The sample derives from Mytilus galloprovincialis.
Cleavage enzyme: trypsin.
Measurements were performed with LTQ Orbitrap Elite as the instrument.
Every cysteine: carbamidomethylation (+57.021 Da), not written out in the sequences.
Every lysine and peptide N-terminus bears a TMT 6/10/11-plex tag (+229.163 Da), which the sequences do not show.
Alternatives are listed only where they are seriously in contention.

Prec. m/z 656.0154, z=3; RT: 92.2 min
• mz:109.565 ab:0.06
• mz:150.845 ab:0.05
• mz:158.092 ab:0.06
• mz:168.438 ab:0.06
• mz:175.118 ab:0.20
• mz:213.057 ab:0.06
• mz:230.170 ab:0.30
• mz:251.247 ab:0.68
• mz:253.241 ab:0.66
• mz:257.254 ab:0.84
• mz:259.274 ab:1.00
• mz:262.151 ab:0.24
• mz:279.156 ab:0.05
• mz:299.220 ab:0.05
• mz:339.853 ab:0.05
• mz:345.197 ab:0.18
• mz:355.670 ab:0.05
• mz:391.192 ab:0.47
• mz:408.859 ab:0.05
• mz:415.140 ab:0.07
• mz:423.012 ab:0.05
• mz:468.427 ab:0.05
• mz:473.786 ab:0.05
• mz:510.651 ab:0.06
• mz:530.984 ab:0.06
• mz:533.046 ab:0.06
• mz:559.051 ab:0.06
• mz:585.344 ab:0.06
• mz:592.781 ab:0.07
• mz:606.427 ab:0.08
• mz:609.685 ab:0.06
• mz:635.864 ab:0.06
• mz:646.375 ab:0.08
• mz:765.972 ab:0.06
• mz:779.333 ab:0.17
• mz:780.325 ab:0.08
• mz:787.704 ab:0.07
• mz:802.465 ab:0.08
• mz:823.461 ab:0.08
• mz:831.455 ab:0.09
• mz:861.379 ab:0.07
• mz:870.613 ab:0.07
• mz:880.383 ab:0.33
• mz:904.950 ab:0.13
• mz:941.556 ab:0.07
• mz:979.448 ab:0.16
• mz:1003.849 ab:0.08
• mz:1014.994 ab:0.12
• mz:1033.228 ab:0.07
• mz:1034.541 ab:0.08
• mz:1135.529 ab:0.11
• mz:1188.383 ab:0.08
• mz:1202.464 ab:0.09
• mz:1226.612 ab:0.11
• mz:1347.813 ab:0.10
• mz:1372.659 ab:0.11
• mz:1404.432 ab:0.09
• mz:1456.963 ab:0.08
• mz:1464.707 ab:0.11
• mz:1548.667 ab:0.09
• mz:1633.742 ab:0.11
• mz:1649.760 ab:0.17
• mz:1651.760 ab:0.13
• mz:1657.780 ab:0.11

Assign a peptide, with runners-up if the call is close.
DKEGVVTCLDESR (high, 99%)

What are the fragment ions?
158.092 [y1-NH3]; 175.118 [y1]; 230.170 [tag ion]; 262.151 [y2]; 345.197 [b1]; 391.192 [y3]; 585.344 [b7-H2O^2]; 779.333 [y6]; 880.383 [y7]; 979.448 [y8]; 1135.529 [y10]

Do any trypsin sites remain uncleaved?
missed=1; after K2.